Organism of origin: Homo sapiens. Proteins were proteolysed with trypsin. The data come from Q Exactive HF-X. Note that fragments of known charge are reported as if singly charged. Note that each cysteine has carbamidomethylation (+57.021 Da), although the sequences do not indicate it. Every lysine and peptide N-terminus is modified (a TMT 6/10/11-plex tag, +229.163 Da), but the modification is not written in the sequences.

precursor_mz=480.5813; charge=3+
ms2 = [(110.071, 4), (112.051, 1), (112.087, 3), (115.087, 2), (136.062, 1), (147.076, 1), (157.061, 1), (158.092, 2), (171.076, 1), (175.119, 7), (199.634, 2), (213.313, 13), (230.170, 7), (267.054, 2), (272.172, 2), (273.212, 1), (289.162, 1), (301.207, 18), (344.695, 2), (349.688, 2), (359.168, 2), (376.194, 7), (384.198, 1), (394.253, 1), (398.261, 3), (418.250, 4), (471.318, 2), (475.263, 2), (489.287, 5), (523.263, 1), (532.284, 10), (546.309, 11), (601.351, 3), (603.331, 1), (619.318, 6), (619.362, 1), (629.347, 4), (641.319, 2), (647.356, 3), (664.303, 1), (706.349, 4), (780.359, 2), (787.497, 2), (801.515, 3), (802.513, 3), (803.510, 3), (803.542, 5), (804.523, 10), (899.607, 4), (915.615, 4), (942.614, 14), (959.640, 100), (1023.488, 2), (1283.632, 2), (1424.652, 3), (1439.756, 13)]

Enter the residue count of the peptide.
The peptide is 13 residues long.

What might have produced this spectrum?
TSAGTSSSGVSNR [very high, 99%]

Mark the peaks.
immonium R-NH3	112.087
y1-NH3	158.092
y1	175.119
cleaved tag	230.170
y2	289.162
y3-NH3	359.168
y3	376.194
b2	418.250
y4	475.263
b3	489.287
y5	532.284
b4	546.309
y6	619.318
a5	619.362
b5-H2O	629.347
b5	647.356
y7	706.349

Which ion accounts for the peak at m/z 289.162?
Ion y2 is the peak at m/z 289.162: the last 2 residues (NR), charge 1+.

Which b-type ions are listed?
b2, b3, b4 and b5.

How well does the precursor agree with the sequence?
Against the calculated m/z of 480.5811, the error is +0.4 ppm.

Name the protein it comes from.
Histone-lysine N-methyltransferase 2A (KMT2A, Q03164), residues 722 to 734.